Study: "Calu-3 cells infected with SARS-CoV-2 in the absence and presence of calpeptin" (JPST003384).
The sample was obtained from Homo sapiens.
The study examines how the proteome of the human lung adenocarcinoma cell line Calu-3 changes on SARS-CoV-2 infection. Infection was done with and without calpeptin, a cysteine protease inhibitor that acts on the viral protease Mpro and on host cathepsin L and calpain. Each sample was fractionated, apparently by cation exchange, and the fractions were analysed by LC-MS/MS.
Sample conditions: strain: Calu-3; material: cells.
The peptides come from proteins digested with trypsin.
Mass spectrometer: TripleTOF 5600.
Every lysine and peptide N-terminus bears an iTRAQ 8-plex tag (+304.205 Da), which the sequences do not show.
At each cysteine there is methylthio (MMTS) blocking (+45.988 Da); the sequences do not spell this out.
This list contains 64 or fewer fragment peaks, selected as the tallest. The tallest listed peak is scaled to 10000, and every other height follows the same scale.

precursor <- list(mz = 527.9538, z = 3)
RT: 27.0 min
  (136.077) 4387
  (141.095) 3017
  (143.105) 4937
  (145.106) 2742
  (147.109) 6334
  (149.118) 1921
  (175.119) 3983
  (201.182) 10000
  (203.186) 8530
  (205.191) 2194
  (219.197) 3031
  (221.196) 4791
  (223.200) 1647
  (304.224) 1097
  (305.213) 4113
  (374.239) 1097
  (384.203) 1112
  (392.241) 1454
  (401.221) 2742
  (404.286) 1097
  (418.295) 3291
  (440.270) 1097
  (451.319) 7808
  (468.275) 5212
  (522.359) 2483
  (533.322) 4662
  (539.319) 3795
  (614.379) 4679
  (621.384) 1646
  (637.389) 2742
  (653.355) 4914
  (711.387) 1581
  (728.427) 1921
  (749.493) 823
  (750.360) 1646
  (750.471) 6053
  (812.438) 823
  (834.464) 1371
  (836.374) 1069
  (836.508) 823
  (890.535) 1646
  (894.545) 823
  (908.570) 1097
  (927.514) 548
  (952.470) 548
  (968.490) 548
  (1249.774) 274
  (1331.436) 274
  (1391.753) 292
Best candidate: YANNSNYK
Match probability: 99%
Alternatives: none
Mass error: -0.8 ppm | Explained intensity: 30% | Backbone bonds with an ion: 6 of 7 | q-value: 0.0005 | Observed mass: 1580.840 Da | Order not shown by the fragments: N4-S5
Peak annotations:
mz,ion
451.319,y1
468.275,b1
653.355,b3
614.379,y2
136.077,immonium Y
305.213,intact tag
539.319,b2
728.427,y3
750.360,b4-NH3
711.387,y3-NH3
968.490,b6